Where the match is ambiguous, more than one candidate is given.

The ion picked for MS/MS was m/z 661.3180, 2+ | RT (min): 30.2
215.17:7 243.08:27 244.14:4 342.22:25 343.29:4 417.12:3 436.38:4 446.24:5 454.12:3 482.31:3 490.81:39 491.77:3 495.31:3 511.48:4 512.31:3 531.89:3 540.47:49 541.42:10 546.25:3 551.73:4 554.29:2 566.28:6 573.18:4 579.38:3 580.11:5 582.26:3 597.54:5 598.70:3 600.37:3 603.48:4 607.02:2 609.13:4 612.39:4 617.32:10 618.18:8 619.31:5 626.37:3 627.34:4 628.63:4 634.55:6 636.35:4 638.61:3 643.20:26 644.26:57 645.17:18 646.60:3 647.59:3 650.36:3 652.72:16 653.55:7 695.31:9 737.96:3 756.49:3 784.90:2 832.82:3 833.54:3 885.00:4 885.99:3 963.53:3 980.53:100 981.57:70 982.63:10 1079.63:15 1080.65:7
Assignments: 495.31 y4, 566.28 y5, 695.31 y6, 980.53 y9, 490.81 y9++, 1079.63 y10, 243.08 b2, 342.22 b3, 627.34 b6, 756.49 b7, 215.17 a2, 540.47 b5 or y10++, 981.57 y9 isotope, 1080.65 y10 isotope
First choice: IEVPTSEANM(+15.99)SK (0.99)
Formula: C54H92N14O22S
Precursor mass error: -1.3 ppm
Intensity explained: 55%
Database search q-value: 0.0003
From protein: Putative cell wall binding repeat-containing protein (SAMN02745229_04032, A0A1M6G673)
Residues: 1837-1848
Protein's organism: Butyrivibrio fibrisolvens

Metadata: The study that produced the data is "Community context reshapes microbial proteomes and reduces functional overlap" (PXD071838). Digestion enzyme: trypsin. Fragmented using CID. The fragment scans are low resolution (about ±0.5 m/z).